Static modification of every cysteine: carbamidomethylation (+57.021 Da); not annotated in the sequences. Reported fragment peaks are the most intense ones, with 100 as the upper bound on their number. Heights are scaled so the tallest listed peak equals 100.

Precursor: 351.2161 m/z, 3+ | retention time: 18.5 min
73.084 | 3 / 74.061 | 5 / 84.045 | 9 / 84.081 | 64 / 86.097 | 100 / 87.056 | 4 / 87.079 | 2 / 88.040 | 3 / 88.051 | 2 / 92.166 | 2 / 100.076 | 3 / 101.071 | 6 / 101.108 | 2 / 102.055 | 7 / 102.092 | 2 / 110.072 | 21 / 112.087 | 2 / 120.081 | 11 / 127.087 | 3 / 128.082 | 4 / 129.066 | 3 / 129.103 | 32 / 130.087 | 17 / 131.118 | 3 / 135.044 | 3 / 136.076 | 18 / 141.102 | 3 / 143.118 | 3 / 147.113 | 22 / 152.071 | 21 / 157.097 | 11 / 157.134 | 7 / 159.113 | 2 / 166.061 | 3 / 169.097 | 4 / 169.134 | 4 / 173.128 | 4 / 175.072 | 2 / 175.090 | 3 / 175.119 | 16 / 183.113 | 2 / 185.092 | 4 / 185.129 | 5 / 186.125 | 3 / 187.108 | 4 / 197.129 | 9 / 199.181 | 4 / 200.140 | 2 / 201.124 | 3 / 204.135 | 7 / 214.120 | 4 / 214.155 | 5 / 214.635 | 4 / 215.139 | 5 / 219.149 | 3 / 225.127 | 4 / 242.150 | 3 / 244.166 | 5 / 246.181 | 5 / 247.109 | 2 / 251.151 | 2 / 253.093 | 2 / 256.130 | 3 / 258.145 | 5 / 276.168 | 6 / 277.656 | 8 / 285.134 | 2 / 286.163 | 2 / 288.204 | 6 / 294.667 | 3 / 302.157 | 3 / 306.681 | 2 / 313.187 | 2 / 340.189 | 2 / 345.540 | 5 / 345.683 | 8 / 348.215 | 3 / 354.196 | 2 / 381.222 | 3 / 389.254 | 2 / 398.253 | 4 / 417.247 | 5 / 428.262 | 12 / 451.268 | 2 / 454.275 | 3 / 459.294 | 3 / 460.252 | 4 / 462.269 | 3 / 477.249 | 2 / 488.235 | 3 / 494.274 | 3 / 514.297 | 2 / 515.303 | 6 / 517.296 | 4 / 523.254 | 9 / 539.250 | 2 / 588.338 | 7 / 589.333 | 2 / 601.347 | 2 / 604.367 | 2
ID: KLDHVNVVK
Confidence: almost certain
Modified residues: none
Theoretical neutral mass: 1050.6186 Da
Cleavages seen: 7 of 8
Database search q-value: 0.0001
Neutral mass: 1050.626 Da
Stretches of unproven order: L2-D3
Peaks accounted for:
mz,ion
147.113,y1 +K
74.061,y1++
246.181,y2 +V
173.128,y3++ +V
459.294,y4 +N
348.215,y6++ +HV
462.269,y8++ +LD
494.274,b4
354.196,b6++ +VN
129.103,y1-H2O
130.087,y1-NH3
340.189,b3-NH3
477.249,b4-NH3
345.683,b6-NH3++
101.108,a1
345.540,precursor-NH3+++
313.187,internal-VNV
84.081,Imm-K-NH3
86.097,Imm-L/I
87.056,Imm-N
88.040,Imm-D
110.072,Imm-H

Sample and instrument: Material from Mus musculus was analysed. The protease here was trypsin. Instrument and fragmentation method: Q Exactive, HCD.